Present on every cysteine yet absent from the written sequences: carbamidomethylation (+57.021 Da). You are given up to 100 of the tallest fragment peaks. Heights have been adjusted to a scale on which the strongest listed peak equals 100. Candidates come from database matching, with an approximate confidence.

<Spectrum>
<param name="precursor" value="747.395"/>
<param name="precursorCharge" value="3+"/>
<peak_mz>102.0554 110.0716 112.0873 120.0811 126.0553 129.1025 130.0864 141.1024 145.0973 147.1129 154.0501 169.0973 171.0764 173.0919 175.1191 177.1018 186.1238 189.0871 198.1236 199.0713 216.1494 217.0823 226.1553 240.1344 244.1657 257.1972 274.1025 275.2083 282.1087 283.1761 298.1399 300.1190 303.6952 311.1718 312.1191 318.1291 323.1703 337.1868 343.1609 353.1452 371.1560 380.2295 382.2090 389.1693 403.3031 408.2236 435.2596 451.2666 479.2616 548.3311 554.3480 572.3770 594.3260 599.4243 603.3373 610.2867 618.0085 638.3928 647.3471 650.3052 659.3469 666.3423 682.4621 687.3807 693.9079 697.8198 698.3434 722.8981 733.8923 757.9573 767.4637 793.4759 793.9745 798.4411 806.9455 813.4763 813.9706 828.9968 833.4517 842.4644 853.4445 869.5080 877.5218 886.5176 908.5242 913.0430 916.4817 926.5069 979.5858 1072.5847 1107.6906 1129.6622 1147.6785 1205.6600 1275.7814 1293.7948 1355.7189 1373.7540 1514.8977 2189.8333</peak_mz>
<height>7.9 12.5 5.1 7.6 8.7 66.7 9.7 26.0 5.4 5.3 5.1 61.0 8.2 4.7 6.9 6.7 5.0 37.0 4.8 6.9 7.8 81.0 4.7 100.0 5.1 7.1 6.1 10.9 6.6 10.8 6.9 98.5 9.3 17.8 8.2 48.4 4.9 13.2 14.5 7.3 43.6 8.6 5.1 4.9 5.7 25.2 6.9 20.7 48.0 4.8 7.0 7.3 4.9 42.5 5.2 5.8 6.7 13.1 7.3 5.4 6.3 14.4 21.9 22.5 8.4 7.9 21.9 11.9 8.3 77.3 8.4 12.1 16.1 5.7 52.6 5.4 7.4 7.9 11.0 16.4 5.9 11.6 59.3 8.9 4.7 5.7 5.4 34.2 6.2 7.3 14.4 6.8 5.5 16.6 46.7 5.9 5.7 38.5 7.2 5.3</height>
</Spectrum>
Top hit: SETAPAAPAAPAPAEKT[Phospho]PVKKK
P(correct): 0.99
Mods: phosphorylation on T17 | Calculated mass: 2239.1613 Da | Explained intensity: 77% | Protein's organism: Homo sapiens | Observed mass: 2239.163 Da
Peak identities:
| m/z | ion |
|---|---|
| 147.1129 | y1 |
| 275.2083 | y2 |
| 403.3031 | y3 |
| 599.4243 | y5 |
| 1205.6600 | y10 |
| 603.3373 | y10++ |
| 1373.7540 | y12 |
| 687.3807 | y12++ |
| 722.8981 | y13++ |
| 806.9455 | y15++ |
| 842.4644 | y16++ |
| 926.5069 | y18++ |
| 217.0823 | b2 |
| 318.1291 | b3 |
| 389.1693 | b4 |
| 129.1025 | y1-H2O |
| 130.0864 | y1-NH3 |
| 257.1972 | y2-H2O |
| 682.4621 | y6-H3PO4 |
| 382.2090 | y6-NH3++ |
| 1107.6906 | y10-H3PO4 |
| 554.3480 | y10-H3PO4++ |
| 594.3260 | y10-H2O++ |
| 1275.7814 | y12-H3PO4 |
| 638.3928 | y12-H3PO4++ |
| 1514.8977 | y15-H3PO4 |
| 757.9573 | y15-H3PO4++ |
| 793.4759 | y16-H3PO4++ |
| 833.4517 | y16-H2O++ |
| 828.9968 | y17-H3PO4++ |
| 877.5218 | y18-H3PO4++ |
| 913.0430 | y19-H3PO4++ |
| 199.0713 | b2-H2O |
| 300.1190 | b3-H2O |
| 371.1560 | b4-H2O |
| 610.2867 | b7-H2O |
| 189.0871 | a2 |
| 141.1024 | AP-CO internal |
| 145.0973 | TA-CO internal |
| 169.0973 | AP internal |
| 173.0919 | TA internal |
| 240.1344 | APA internal |
| 298.1399 | PAE internal |
| 311.1718 | APAA internal |
| 337.1868 | PAAP internal |
| 408.2236 | PAAPA internal |
| 479.2616 | PAAPAA internal |
| 102.0554 | immonium E |
| 793.9745 | y16-H3PO4++ M+1 |

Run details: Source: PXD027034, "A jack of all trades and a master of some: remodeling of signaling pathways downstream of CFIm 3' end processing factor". Sample source (organism): Homo sapiens. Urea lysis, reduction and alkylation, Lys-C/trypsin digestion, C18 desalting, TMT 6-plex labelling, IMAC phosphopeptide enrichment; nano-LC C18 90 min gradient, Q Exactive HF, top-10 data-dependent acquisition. Conditions of this sample: material: cultured cells (cell line). Data acquired on Q Exactive HF.